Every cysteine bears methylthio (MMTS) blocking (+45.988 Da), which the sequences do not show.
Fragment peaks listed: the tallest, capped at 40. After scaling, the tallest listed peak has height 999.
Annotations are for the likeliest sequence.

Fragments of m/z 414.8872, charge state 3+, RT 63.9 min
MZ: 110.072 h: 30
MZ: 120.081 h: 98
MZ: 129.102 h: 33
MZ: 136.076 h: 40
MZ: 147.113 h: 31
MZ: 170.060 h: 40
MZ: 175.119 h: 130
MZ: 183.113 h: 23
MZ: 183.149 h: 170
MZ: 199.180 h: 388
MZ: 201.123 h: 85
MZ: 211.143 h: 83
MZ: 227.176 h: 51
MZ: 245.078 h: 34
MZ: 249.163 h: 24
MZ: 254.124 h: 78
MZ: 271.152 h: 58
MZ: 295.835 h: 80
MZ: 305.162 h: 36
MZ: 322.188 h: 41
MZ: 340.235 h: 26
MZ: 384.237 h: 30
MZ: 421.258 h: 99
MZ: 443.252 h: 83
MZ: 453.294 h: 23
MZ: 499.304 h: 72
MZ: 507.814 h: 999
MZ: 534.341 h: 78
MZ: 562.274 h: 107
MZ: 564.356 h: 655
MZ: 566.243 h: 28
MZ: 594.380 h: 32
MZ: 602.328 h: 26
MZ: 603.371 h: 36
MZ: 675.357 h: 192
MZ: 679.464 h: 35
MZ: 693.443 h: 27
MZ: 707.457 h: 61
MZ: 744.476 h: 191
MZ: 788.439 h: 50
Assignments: 110.07 = imm(H) | 136.08 = imm(Y) | 175.12 = y1 | 245.08 = b2 | 295.84 = y7^3+ | 443.25 = y7^2+ | 562.27 = y4 | 675.36 = y5 | 788.44 = y6
Best candidate: EDIPILSYHR
Reliability: 99%
Molecular formula: C56H87N15O17 | From protein: Beta-galactoside alpha-2,6-sialyltransferase 1 (St6gal1, P13721) | Position in protein: 70-79 | Taxon: Rattus norvegicus | Order not shown by the fragments: E1-D2, S7-H9
Apparently also in the isolation window: LINRPIIVFR (3+), giving 227.18 = b2 | 322.19 = y2 | 421.26 = y3 | 534.34 = y4 | 707.46 = b6 | 744.48 = y6

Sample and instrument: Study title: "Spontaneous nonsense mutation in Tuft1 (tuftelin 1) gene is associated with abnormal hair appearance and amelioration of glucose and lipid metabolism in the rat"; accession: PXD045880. The biological material was derived from Rattus norvegicus. Liver powder solubilised in 1% SDS, reduced with TCEP, alkylated with MMTS, SP4 cleanup, Lys-C/trypsin digestion, C18 desalting; 50 cm C18 nanoLC, 120 min gradient, Orbitrap Exploris 480 DDA with FAIMS (-40/-60 V). The sample: strain: BXH6 recombinant inbred; material: liver; genotype: wild type. Digestion of the proteins employed trypsin. The instrument in this experiment was Orbitrap Exploris 480; ions were fragmented by HCD.